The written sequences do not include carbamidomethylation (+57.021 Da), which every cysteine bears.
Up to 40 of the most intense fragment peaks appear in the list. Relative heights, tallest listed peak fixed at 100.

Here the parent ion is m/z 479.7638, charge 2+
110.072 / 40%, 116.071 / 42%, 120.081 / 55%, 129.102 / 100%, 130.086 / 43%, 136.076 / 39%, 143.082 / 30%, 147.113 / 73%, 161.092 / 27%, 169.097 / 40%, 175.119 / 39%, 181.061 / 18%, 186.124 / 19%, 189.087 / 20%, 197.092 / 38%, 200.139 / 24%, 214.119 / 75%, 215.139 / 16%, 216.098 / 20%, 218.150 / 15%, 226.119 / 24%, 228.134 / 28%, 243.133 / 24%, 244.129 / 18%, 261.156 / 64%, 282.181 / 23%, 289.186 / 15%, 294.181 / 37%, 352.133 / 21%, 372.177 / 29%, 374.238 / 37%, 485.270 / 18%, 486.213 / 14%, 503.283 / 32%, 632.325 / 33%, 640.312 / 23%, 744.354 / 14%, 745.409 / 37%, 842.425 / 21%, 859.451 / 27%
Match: VNLEELNK (confidence 0.99)
Mods: none | Molecular formula: C41H71N11O15 | Share of listed intensity explained: 58% | Backbone bonds with an ion: 7 of 7 | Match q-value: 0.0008 | Measured neutral mass: 957.513 Da | Residues the ladder does not order: none
Fragment assignments:
110.072 / 40% "?", 116.071 / 42% "?", 120.081 / 55% "?", 129.102 / 100% "y1-H2O", 130.086 / 43% "y1-NH3", 136.076 / 39% "?", 143.082 / 30% "?", 147.113 / 73% "y1", 161.092 / 27% "?", 169.097 / 40% "?", 175.119 / 39% "?", 181.061 / 18% "?", 186.124 / 19% "a2", 189.087 / 20% "?", 197.092 / 38% "b2-NH3", 200.139 / 24% "int NL-CO", 214.119 / 75% "b2", 215.139 / 16% "int LE-CO", 216.098 / 20% "?", 218.150 / 15% "?", 226.119 / 24% "?", 228.134 / 28% "int NL", 243.133 / 24% "int LE", 244.129 / 18% "y2-NH3", 261.156 / 64% "y2", 282.181 / 23% "?", 289.186 / 15% "?", 294.181 / 37% "?", 352.133 / 21% "?", 372.177 / 29% "int LEE", 374.238 / 37% "y3", 485.270 / 18% "y4-H2O", 486.213 / 14% "?", 503.283 / 32% "y4", 632.325 / 33% "y5", 640.312 / 23% "?", 744.354 / 14% "?", 745.409 / 37% "y6", 842.425 / 21% "y7-NH3", 859.451 / 27% "y7"

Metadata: Species in the dataset: Spodoptera frugiperda and Trichoplusia ni. Recorded for this sample: strain: Sf21; material: cells; extract: tryptic peptides, high pH reversed-phase prefractionated; method: MaxQuant Andromeda peak list, HCD FTMS. Enzymatic digestion was performed using trypsin. Fragments with a clear isotope pattern were recalculated as singly charged ions.